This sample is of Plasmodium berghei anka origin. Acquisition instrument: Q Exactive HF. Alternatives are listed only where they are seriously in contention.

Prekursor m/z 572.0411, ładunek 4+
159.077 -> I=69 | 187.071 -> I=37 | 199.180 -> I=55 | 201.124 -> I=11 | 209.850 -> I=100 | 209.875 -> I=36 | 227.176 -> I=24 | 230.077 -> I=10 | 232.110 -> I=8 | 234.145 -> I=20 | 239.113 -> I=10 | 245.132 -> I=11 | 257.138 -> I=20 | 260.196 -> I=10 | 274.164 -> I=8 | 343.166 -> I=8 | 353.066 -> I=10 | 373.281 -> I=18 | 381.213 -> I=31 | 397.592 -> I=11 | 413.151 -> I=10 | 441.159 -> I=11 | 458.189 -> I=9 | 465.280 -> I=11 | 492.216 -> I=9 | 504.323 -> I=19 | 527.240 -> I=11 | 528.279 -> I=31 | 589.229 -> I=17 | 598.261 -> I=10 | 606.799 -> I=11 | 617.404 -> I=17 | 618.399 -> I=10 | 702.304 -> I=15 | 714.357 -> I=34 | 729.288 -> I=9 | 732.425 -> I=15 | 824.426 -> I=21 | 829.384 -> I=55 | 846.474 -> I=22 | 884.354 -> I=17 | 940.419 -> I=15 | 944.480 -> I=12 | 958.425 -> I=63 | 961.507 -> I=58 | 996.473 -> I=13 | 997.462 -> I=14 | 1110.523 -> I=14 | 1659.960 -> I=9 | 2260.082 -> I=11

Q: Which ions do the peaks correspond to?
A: y2 (260.196), y3 (373.281), y4 (504.323), y5 (617.404), y6 (732.425), y7 (846.474), y8 (961.507), b2 (227.176), b4 (465.280), b7 (824.426), b9 (996.473), b10 (1110.523), y8-17 (944.480), a2 (199.180), int. LDN (343.166), int. LDND (458.189), y5 isotope (618.399), b9 isotope (997.462)

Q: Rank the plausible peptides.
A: {"IITHPN[Deamidated]FN[Deamidated]GNTLDNDIMLIK": 0.95}